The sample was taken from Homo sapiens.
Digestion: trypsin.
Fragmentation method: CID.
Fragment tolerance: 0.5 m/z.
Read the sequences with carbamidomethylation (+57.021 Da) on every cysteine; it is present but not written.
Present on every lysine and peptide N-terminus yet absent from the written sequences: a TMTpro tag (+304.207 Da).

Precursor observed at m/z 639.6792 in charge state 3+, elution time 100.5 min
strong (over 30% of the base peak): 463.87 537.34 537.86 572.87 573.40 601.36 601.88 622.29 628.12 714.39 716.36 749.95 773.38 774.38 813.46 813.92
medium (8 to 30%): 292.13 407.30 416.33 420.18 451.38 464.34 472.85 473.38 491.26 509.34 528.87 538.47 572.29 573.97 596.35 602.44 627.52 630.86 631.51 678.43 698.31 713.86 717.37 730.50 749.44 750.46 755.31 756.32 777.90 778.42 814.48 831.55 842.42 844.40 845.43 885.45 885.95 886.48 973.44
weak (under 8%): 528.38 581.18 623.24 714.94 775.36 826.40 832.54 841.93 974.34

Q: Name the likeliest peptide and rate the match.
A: LQLATLEAGPGAAGAGSE (prob. 0.99)

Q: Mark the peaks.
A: y3 (292.13) | y5 (420.18) | y6 (491.26) | y9 (716.36) | y10 (773.38) | y11 (844.40) | y12 (973.44) | b4 (730.50) | b5 (831.55) | b9++ (601.36) | b11++ (678.43) | b12++ (714.39) | b13++ (749.44) | b14++ (777.90) | b15++ (813.92) | b16++ (841.93) | b17++ (885.45) | y11-H2O (826.40) | b2-H2O (528.38) | a3 (631.51) | y9 isotope (717.37) | y10 isotope (774.38) | b5 isotope (832.54) | y11 isotope (845.43) | y12 isotope (974.34)

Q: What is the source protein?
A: Transmembrane protein 238 (TMEM238, C9JI98), residues 159 to 176.

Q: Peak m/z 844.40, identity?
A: At m/z 844.40: y11, corresponding to the last 11 residues (AGPGAAGAGSE), charge 1+.

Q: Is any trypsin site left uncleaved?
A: The peptide contains none.